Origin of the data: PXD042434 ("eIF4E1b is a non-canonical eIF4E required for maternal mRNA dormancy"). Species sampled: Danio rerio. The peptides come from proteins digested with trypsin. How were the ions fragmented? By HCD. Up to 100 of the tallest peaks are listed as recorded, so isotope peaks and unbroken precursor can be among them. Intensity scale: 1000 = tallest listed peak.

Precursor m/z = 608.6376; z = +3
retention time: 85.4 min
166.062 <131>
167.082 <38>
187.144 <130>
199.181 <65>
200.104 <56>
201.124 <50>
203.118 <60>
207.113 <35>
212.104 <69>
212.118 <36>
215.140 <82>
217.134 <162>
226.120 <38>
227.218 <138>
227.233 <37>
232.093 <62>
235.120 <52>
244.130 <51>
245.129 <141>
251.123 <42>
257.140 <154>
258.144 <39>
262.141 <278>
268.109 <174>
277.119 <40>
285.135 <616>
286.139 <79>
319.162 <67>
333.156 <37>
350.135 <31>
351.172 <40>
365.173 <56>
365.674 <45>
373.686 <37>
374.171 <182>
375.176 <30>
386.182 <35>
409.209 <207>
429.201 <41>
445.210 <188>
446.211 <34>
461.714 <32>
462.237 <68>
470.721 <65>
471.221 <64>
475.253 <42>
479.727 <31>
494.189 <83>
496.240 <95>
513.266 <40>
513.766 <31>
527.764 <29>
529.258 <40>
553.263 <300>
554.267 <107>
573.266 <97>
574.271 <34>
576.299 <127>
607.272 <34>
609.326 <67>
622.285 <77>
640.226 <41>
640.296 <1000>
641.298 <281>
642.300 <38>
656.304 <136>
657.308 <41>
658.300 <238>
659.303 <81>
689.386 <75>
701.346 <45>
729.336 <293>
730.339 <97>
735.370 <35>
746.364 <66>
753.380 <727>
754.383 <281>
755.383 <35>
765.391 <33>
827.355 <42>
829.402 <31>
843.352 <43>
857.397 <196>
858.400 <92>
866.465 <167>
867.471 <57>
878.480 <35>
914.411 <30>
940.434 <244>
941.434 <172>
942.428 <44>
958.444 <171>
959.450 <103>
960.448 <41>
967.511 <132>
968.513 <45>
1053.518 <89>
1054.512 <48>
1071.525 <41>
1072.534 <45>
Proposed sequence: FHPFEAQTLISGSFDK
Assignment confidence: 99%
Modifications: none
Chemical formula: C85H122N20O25
Theoretical neutral mass: 1822.8890 Da
Mass error: +1.1 ppm
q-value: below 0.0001
Protein match: Periodic tryptophan protein 1 homolog (pwp1, Q7ZWE1)
Taxon: Danio rerio
Neutral mass: 1822.891 Da
Fragment assignments: 262.141 = y2, 409.209 = y3, 496.240 = y4, 553.263 = y5, 640.296 = y6, 753.380 = y7, 866.465 = y8, 967.511 = y9, 285.135 = b2, 529.258 = b4, 658.300 = b5, 729.336 = b6, 365.173 = b6 2+, 857.397 = b7, 429.201 = b7 2+, 958.444 = b8, 479.727 = b8 2+, 1071.525 = b9, 244.130 = y2-H2O, 622.285 = y6-H2O, 735.370 = y7-H2O, 475.253 = y9-H2O 2+, 940.434 = b8-H2O, 470.721 = b8-H2O 2+, 1053.518 = b9-H2O, 257.140 = a2, 701.346 = a6, 829.402 = a7, 187.144 = internal TL-CO, 200.104 = internal AQ, 201.124 = internal IS, 215.140 = internal TL, 217.134 = internal PF-CO, 232.093 = internal SGS, 235.120 = internal HP, 245.129 = internal PF, 258.144 = internal ISG, 277.119 = internal FE, 350.135 = internal SFD, 374.171 = internal PFE, 445.210 = internal PFEA, 573.266 = internal PFEAQ, 286.139 = b2 isotope, 365.674 = b6 2+ isotope, 375.176 = internal PFE isotope, 446.211 = internal PFEA isotope, 471.221 = b8-H2O 2+ isotope, 554.267 = y5 isotope, 574.271 = internal PFEAQ isotope, 641.298 = y6 isotope, 642.300 = y6 2nd isotope, 659.303 = b5 isotope, 730.339 = b6 isotope, 754.383 = y7 isotope, 755.383 = y7 2nd isotope, 858.400 = b7 isotope, 867.471 = y8 isotope, 941.434 = b8-H2O isotope, 959.450 = b8 isotope, 960.448 = b8 2nd isotope, 968.513 = y9 isotope, 1054.512 = b9-H2O isotope, 1072.534 = b9 isotope